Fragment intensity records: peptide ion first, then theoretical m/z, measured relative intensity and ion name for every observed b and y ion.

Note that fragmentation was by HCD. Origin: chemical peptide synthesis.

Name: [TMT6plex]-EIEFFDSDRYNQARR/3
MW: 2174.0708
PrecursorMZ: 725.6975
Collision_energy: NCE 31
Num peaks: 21
175.119 100 y_1
331.220 5 y_2
359.213 14 b_1
404.215 2 y_6++
472.297 5 b_2
482.265 33 y_7++
583.295 37 y_9++
601.339 16 b_3
684.835 2 b_9++
714.342 40 y_11++
748.408 12 b_4
787.877 5 y_12++
807.422 5 y_6
823.388 5 b_11++
887.418 2 b_12++
895.476 2 b_5
908.940 5 y_14++
922.936 5 b_13++
1000.987 47 b_14++
1010.503 40 b_6
1212.562 7 b_8

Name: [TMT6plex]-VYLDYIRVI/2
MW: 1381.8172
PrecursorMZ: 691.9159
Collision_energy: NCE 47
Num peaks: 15
132.102 2 y_1
231.170 9 y_2
329.239 43 b_1
387.271 12 y_3
492.302 38 b_2
500.355 5 y_4
576.834 2 b_7++
605.386 13 b_3
663.419 36 y_5
720.413 100 b_4
778.446 4 y_6
883.476 16 b_5
891.530 2 y_7
996.560 3 b_6
1054.593 4 y_8

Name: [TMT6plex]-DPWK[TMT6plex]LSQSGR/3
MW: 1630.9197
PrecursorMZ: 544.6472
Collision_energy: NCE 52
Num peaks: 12
175.119 36 y_1
232.140 10 y_2
319.172 10 y_3
345.197 100 b_1
442.250 13 b_2
447.231 5 y_4
493.297 20 b_4++
534.263 19 y_5
595.846 2 y_8++
628.329 9 b_3
644.372 5 y_9++
647.347 12 y_6

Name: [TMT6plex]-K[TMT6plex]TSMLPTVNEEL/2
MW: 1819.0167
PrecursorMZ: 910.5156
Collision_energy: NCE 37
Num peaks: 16
132.102 14 y_1
261.145 3 y_2
558.846 29 b_6++
587.428 22 b_1
609.370 100 b_7++
658.904 19 b_8++
688.476 14 b_2
715.926 28 b_9++
775.508 34 b_3
780.447 12 b_10++
801.399 5 y_7
844.968 3 b_11++
906.548 81 b_4
1019.632 79 b_5
1217.733 16 b_7
1316.801 3 b_8

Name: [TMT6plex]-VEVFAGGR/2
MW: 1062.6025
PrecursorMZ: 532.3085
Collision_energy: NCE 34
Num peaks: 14
175.119 81 y_1
232.140 5 y_2
289.162 14 y_3
329.239 78 b_1
360.199 19 y_4
458.281 93 b_2
507.267 33 y_5
557.350 100 b_3
606.336 62 y_6
704.418 70 b_4
735.378 74 y_7
775.455 48 b_5
832.477 31 b_6
889.498 34 b_7

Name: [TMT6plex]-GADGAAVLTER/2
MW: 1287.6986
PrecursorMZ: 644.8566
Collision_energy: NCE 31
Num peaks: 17
175.119 6 y_1
287.192 9 b_1
358.229 10 b_2
405.209 3 y_3
473.256 100 b_3
518.293 4 y_4
530.277 4 b_4
601.314 16 b_5
617.362 4 y_5
672.351 54 b_6
688.399 4 y_6
759.436 1 y_7
771.420 52 b_7
816.457 79 y_8
884.504 18 b_8
931.484 6 y_9
1002.521 4 y_10

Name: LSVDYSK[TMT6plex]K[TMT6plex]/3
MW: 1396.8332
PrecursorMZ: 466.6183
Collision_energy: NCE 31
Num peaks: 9
201.123 16 b_2
367.270 8 y_2++
376.276 19 y_1
410.786 29 y_3++
415.219 2 b_4
492.318 67 y_4++
549.832 100 y_5++
599.366 66 y_6++
642.882 68 y_7++

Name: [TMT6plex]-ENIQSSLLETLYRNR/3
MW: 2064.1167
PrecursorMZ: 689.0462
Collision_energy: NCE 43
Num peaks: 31
175.119 50 y_1
223.135 2 y_3++
289.162 19 y_2
304.667 4 y_4++
359.213 33 b_1
361.209 5 y_5++
411.733 25 y_6++
445.263 14 y_3
473.256 100 b_2
476.254 4 y_7++
532.796 4 y_8++
586.340 53 b_3
589.338 3 y_9++
608.326 4 y_4
632.854 1 y_10++
676.370 3 y_11++
714.398 23 b_4
721.410 3 y_5
740.399 3 y_12++
796.941 2 y_13++
801.430 13 b_5
822.458 5 y_6
853.963 3 y_14++
888.462 20 b_6
946.010 2 b_14++
951.501 3 y_7
1001.547 8 b_7
1064.585 3 y_8
1114.631 2 b_8
1177.669 2 y_9
1243.673 1 b_9

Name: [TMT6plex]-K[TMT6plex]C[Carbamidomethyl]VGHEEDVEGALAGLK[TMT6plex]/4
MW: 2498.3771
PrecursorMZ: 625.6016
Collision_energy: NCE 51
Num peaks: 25
294.218 5 b_1++
347.541 18 b_5+++
374.233 18 b_2++
376.276 83 y_1
390.555 23 b_6+++
423.767 23 b_3++
433.569 19 b_7+++
452.278 92 b_4++
471.911 55 b_8+++
489.360 22 y_2
520.807 91 b_5++
546.381 71 y_3
585.329 42 b_6++
587.428 10 b_1
617.418 41 y_4
649.850 27 b_7++
707.363 100 b_8++
730.502 5 y_5
747.459 9 b_2
756.898 4 b_9++
821.419 4 b_10++
846.527 6 b_3
849.930 1 b_11++
903.549 15 b_4
1040.608 1 b_5

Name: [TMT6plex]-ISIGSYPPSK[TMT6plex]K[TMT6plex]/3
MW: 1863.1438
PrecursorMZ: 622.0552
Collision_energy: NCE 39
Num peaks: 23
343.254 35 b_1
367.270 2 y_2++
376.276 21 y_1
410.786 1 y_3++
430.286 31 b_2
459.313 21 y_4++
507.839 100 y_5++
543.370 11 b_3
589.371 10 y_6++
600.392 19 b_4
632.887 3 y_7++
661.398 13 y_8++
687.424 39 b_5
717.940 6 y_9++
733.534 5 y_2
744.945 2 b_10++
761.456 15 y_10++
820.566 8 y_3
850.487 23 b_6
917.618 27 y_4
1014.671 32 y_5
1177.734 1 y_6
1321.788 3 y_8

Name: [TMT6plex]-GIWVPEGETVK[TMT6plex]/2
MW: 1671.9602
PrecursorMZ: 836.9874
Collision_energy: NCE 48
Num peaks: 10
287.192 100 b_1
376.276 26 y_1
400.276 94 b_2
475.344 7 y_2
576.392 5 y_3
586.355 30 b_3
685.423 5 b_4
762.456 3 y_5
891.498 1 y_6
988.551 3 y_7

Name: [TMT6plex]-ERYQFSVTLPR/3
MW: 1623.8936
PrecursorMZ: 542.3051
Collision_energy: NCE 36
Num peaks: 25
175.119 58 y_1
258.161 28 b_2++
272.172 37 y_2
339.692 9 b_3++
359.213 7 b_1
385.256 16 y_3
403.722 15 b_4++
477.256 8 b_5++
486.303 76 y_4
520.772 38 b_6++
555.801 3 y_9++
570.306 45 b_7++
585.372 40 y_5
620.830 100 b_8++
633.851 11 y_10++
672.404 69 y_6
677.372 36 b_9++
678.377 24 b_3
806.436 3 b_4
819.472 27 y_7
947.531 5 y_8
1040.536 3 b_6
1110.594 5 y_9
1139.605 3 b_7
1240.652 4 b_8

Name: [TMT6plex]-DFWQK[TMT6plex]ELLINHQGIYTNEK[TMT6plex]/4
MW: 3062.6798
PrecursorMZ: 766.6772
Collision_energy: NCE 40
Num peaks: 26
253.163 3 y_2++
345.197 19 b_1
376.276 67 y_1
492.266 13 b_2
505.318 23 y_2
582.334 21 b_5++
619.361 30 y_3
628.357 16 b_11+++
646.856 68 b_6++
671.044 8 b_12+++
678.345 9 b_3
690.051 12 b_13+++
703.398 100 b_7++
720.409 45 y_4
759.940 98 b_8++
806.403 10 b_4
816.482 43 b_9++
873.503 73 b_10++
883.472 50 y_5
942.033 5 b_11++
996.556 9 y_6
1053.578 31 y_7
1181.636 6 y_8
1292.704 4 b_6
1405.788 4 b_7
1518.872 4 b_8